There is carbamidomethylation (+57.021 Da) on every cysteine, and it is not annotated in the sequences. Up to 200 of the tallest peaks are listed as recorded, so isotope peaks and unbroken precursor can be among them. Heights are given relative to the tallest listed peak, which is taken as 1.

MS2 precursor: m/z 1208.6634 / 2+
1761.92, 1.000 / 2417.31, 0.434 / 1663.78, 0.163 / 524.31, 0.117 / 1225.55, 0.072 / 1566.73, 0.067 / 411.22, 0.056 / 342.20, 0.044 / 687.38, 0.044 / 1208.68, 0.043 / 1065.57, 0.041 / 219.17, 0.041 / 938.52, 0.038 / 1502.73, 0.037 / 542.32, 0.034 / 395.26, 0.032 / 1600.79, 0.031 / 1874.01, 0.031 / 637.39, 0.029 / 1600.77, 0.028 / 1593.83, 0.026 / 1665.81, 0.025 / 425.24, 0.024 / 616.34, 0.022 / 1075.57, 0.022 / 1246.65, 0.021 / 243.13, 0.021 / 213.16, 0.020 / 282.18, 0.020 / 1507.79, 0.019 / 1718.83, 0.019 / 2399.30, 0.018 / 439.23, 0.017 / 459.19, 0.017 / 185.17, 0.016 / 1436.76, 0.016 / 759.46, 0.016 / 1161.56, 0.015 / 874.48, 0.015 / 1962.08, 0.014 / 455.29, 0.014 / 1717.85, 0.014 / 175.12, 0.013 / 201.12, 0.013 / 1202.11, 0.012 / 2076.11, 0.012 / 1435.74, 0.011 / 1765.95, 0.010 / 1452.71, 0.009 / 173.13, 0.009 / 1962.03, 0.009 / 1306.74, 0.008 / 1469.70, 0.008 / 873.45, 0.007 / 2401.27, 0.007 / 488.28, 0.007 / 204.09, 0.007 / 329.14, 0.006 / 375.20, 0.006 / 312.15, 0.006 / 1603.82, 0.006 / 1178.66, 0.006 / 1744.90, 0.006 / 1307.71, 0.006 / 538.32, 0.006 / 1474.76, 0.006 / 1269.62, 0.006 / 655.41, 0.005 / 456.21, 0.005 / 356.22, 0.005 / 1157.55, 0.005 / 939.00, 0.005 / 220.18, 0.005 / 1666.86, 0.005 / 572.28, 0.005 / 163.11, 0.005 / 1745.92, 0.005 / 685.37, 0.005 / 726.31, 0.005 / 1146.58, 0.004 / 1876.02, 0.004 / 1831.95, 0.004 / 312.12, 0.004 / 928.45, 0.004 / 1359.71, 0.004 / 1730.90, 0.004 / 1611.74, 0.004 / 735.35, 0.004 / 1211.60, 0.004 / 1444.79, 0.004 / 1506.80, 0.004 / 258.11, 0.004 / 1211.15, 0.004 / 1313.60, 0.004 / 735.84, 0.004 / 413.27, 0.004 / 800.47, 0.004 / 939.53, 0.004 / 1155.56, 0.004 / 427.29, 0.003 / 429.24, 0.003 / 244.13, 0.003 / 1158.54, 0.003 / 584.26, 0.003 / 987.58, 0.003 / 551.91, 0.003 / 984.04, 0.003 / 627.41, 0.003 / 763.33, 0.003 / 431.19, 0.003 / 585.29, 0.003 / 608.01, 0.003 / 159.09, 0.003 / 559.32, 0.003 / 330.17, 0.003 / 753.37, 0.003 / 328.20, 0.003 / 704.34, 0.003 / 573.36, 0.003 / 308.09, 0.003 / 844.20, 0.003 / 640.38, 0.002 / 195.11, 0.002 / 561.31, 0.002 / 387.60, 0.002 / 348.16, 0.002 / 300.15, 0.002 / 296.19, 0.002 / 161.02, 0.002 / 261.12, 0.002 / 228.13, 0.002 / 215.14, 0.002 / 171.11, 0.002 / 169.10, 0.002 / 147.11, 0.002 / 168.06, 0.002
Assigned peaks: 1761.92: y17; 524.31: b5-H2O; 342.20: b3; 687.38: y7; 1065.57: y10; 542.32: b5; 637.39: b6-H2O; 1593.83: y15; 616.34: y6; 243.13: int(LE); 213.16: b2; 282.18: int(IPA); 185.17: a2; 455.29: b4; 175.12: y1; 201.12: int(LS); 1435.74: y13; 173.13: int(LS-CO); 1962.03: y19; 1306.74: y12; 488.28: y4; 329.14: int(AEQ); 375.20: y3; 312.15: int(ELS-H2O); 1178.66: y11; 1744.90: y17-NH3; 655.41: b6; 456.21: int(PASAE); 356.22: int(LEL); 1506.80: y14; 258.11: int(EQ); 800.47: y8; 427.29: a4; 244.13: int(LE) isotope; 584.26: int(PASAEQ); 559.32: y5; 330.17: int(ELS); 169.10: int(PA)
Best match: VLELSIPASAEQIQHLAGAIAER
Probability correct: 0.99
Chemical formula: C106H178N30O34
Monoisotopic mass: 2415.3122 Da
Precursor mass error: +0.0 ppm
Explained intensity: 49%
Bond coverage: 18 of 22
Protein match: Laminin subunit beta-2 (LAMB2, P55268)
Species: Homo sapiens
Neutral mass: 2415.312 Da
Stretches of unproven order: V1-L2, P7-A8, Q14-H15, A21-E22

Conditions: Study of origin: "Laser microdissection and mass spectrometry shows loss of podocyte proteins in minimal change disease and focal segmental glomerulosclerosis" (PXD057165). Organism: Homo sapiens. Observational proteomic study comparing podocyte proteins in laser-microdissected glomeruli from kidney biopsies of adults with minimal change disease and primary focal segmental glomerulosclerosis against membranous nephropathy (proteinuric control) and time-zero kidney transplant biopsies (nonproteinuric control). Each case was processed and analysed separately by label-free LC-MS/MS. Sample details: material: kidney glomeruli (laser-microdissected, FFPE biopsy); clinical group: primary focal segmental glomerulosclerosis. Cleaved with trypsin. The experiment used Q Exactive as its mass spectrometer.